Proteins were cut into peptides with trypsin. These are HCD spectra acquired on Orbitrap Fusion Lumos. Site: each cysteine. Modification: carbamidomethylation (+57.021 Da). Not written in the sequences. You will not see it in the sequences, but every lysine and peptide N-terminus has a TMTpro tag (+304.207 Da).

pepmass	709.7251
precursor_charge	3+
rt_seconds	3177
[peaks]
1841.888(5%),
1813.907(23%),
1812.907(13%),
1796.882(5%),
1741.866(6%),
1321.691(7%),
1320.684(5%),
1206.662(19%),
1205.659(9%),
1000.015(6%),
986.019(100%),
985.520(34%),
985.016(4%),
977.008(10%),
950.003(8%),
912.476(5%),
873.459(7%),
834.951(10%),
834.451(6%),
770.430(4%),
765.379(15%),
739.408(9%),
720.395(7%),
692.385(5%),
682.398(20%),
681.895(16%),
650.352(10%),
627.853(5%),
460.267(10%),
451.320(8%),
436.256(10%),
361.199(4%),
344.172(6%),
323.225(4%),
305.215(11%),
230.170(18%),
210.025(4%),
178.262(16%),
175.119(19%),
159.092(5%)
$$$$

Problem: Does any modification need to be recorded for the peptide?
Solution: Nope.

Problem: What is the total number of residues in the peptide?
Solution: 13 residues long.

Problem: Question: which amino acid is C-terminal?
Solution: It is arginine (R).

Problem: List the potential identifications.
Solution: MVDDGKGQVEVWR (near certain)

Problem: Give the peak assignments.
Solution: W immonium at 159.092, y1+ at 175.119, intact tag at 305.215, y2-NH3+ at 344.172, y2+ at 361.199, b1+ at 436.256, y3+ at 460.267, b6++ at 627.853, b3+ at 650.352, y9++ at 681.895, y9++ isotope at 682.398, b8++ at 720.395, y10++ at 739.408, b4+ at 765.379, b10++ at 834.451, b10++ isotope at 834.951, y7+ at 873.459

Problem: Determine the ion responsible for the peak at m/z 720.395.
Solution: m/z 720.395: b8++, the first 8 residues (MVDDGKGQ), charge 2+.

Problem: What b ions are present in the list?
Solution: b1, b3, b4, b6, b8 and b10.

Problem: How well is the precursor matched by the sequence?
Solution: We calculate m/z 709.7219, so the error is +4.5 ppm.

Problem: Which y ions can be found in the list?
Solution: y1, y2, y3, y7, y9 and y10.